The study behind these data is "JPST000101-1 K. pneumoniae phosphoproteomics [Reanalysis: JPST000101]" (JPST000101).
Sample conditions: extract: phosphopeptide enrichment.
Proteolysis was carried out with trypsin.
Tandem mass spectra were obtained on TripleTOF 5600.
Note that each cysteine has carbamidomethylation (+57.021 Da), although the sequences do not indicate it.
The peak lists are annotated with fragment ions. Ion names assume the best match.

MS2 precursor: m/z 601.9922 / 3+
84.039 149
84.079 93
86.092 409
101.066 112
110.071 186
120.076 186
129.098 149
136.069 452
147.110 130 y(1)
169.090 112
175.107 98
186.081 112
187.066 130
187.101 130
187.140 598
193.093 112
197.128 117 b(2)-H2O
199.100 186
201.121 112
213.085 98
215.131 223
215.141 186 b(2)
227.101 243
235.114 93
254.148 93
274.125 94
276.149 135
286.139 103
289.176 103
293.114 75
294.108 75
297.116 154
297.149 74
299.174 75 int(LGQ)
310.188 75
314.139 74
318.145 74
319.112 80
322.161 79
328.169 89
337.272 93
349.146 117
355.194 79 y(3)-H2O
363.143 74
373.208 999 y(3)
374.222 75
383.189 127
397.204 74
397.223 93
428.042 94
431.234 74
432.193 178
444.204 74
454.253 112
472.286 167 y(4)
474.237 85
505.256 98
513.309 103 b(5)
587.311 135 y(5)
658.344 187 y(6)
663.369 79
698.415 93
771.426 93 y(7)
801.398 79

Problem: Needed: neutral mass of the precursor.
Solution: 1802.955 Da, the result of (m/z minus 1.00728) times 3.

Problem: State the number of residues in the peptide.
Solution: The peptide is 17 residues long.

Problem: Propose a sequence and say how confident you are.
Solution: TLLGQQGYATLADVPEK - 0.99

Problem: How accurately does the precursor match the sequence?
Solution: +7.4 ppm, based on a calculated m/z of 601.9878.

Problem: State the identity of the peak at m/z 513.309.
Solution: That peak, m/z 513.309, is b(5): the first 5 residues (TLLGQ), charge 1+.

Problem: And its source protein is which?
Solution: CoA-binding protein (IE987_11580, A0A927HNK4), residues 54 to 70 (not unique: other genes encoding it, 4).